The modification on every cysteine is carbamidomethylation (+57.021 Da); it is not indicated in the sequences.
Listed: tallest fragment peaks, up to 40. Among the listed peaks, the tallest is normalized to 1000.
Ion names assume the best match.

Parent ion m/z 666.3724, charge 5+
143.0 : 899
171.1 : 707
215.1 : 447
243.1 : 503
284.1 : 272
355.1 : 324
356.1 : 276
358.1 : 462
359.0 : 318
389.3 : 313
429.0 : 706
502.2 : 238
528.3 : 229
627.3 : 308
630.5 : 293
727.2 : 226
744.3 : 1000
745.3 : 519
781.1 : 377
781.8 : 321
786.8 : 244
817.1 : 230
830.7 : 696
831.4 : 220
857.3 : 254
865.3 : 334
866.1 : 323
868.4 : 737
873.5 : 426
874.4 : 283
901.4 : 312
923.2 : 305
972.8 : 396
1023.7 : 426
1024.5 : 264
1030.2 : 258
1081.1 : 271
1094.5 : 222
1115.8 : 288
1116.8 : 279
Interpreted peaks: {"a2": 143.0, "b2": 171.1, "b3": 284.1, "y3": 389.3, "y4": 502.2, "b5": 528.3, "b6": 627.3, "y5": 630.5, "y6 or y22(3+)": 744.3, "y23(3+)": 786.8, "y16(2+)": 817.1, "y24(3+)": 830.7, "y7 or y17-17(2+)": 857.3, "y17(2+)": 865.3, "y25(3+)": 868.4, "y26(3+)": 901.4, "y28(3+)": 972.8, "y20(2+)": 1023.7, "y22(2+)": 1115.8}
Peptide candidates:
  AVLEDVVLMQALGMKPVISHGGGPAINQLLEK (very high, 99%)
Intensity explained: 53%; Bonds covered: 15 of 31; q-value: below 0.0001; Protein: Acetylglutamate kinase (argB, D6GTX9); Stretches of unproven order: A1-V2, A11-L12, G13-K15, V17-N27, L30-K32

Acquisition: Material from Filifactor alocis was analysed. Recorded for this sample: material: cells; medium: fastidious anaerobe agar; time: 3 days; extract: tryptic digest (PreOmics iST). The enzyme used for digestion was trypsin. Acquisition details: instrument Orbitrap Fusion, fragmentation HCD. Fragment masses are of low resolution, good to about 0.5 m/z.